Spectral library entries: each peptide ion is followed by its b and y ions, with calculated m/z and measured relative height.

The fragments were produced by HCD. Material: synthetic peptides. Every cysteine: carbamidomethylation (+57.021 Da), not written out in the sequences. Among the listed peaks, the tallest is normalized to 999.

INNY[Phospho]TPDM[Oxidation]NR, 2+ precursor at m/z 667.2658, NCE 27
175.119 130 y1
228.134 410 b2
289.162 80 y2
342.177 160 b3
436.197 70 y3
551.224 60 y4
553.702 250 y8(2+)
585.207 330 b4
610.724 380 y9(2+)
648.277 999 y5
686.255 140 b5
749.325 729 y6
992.354 260 y7
1106.397 470 y8
1220.440 80 y9

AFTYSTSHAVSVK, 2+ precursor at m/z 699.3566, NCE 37
147.113 440 y1
219.113 999 b2
246.181 110 y2
320.160 400 b3
333.213 300 y3
364.208 40 y7(2+)
414.732 60 y8(2+)
432.282 240 y4
458.248 120 y9(2+)
503.319 290 y5
539.780 90 y10(2+)
590.304 60 y11(2+)
640.378 240 y6
727.410 290 y7
828.457 280 y8
915.489 689 y9
1065.500 40 b10
1078.553 320 y10
1179.600 190 y11

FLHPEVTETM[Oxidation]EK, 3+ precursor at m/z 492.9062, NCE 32
147.113 170 y1
261.160 50 b2
262.623 20 y4(2+)
276.155 130 y2
312.661 200 b5(2+)
377.668 50 y6(2+)
398.219 999 b3
412.719 30 b7(2+)
423.191 190 y3
477.240 50 b8(2+)
495.271 40 b4
524.238 709 y4
540.250 30 y9(2+)
608.779 40 y10(2+)
624.314 779 b5
653.281 509 y5
665.321 20 y11(2+)
723.382 450 b6
754.329 450 y6
824.430 60 b7
853.397 60 y7
953.473 20 b8
982.440 30 y8
1079.493 90 y9

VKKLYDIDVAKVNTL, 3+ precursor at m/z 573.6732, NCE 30
132.102 490 y1
228.171 200 b2
233.150 309 y2
347.193 54 y3
356.266 73 b3
372.734 36 y7(2+)
374.224 381 b6(2+)
430.766 254 b7(2+)
446.261 36 y4
469.350 127 b4
488.279 745 b8(2+)
537.813 145 b9(2+)
573.332 690 b10(2+)
632.413 109 b5
637.379 73 b11(2+)
645.393 999 y6
686.914 91 b12(2+)
743.935 145 b13(2+)
744.461 509 y7
746.424 164 y13(2+)
747.440 472 b6
794.459 145 b14(2+)
810.472 127 y14(2+)
859.488 490 y8
972.572 36 y9
1074.619 36 b9
1087.599 18 y10
1145.656 73 b10

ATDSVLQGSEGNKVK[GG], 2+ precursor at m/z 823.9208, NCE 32
173.092 140 b2
261.156 370 y1
288.119 130 b3
360.224 190 y2
375.151 330 b4
474.219 210 b5
488.319 220 y3
530.773 20 y9(2+)
587.304 120 b6
602.362 90 y4
659.383 300 y5
715.362 30 b7
772.384 40 b8
788.426 130 y6
859.416 20 b9
875.458 240 y7
932.480 999 y8
1060.538 290 y9
1159.523 20 b12
1173.622 719 y10
1272.691 70 y11
1386.686 80 b14
1474.750 30 y13